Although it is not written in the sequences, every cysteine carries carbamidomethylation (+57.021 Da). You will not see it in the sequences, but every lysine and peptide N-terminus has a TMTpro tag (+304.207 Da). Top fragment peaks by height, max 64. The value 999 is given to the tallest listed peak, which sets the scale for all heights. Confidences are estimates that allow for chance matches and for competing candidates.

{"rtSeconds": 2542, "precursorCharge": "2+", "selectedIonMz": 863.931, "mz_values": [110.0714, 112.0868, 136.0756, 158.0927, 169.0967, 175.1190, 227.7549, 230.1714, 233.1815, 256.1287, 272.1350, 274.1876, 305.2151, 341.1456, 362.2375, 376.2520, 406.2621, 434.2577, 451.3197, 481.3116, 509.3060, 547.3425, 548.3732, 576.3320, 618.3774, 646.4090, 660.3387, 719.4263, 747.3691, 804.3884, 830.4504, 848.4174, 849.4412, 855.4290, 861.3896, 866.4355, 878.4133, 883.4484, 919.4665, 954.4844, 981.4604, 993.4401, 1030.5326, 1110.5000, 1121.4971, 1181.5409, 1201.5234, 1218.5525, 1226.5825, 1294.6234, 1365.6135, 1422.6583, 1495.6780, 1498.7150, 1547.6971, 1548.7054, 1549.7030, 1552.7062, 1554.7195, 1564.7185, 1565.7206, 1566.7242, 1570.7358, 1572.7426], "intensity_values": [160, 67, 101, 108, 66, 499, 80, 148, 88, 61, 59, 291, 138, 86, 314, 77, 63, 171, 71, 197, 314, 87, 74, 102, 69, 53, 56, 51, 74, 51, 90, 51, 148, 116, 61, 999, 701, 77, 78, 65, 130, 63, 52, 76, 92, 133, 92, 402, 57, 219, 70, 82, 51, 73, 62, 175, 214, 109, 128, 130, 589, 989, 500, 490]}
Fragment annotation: y1 +R (175.1190) | y6 (660.3387) | y7 +S (747.3691) | y8 +M (878.4133) | y9 +D (993.4401) | y11 +GA (1121.4971) | y12 +P (1218.5525) | y13 +F (1365.6135) | b1 +G (362.2375) | b2 +F (509.3060) | b6 (849.4412) | y1-NH3 (158.0927) | y2-NH3 (272.1350) | y8-NH3 (861.3896) | y12-NH3 (1201.5234) | a2 (481.3116) | internal PGAD (341.1456) | imm(R-NH3) (112.0868) | whole tag (305.2151)
Sequence: GFPGADMSGSLNNR, probability 0.99
Chemical formula: C66[13C]7H116N20[15N]2O24S
Calculated monoisotopic mass: 1725.8429 Da
Explained intensity: 32%
Backbone bonds with an ion: 8 of 13
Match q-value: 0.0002
Observed mass: 1725.847 Da

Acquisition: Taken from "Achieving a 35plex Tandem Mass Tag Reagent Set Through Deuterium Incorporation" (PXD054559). Organism: Homo sapiens. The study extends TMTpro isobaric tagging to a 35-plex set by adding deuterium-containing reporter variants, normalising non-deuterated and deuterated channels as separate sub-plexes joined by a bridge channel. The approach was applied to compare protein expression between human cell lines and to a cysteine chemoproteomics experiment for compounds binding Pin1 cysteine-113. Sample details: material: cells. The sample was digested using trypsin. Fragmentation was carried out by HCD.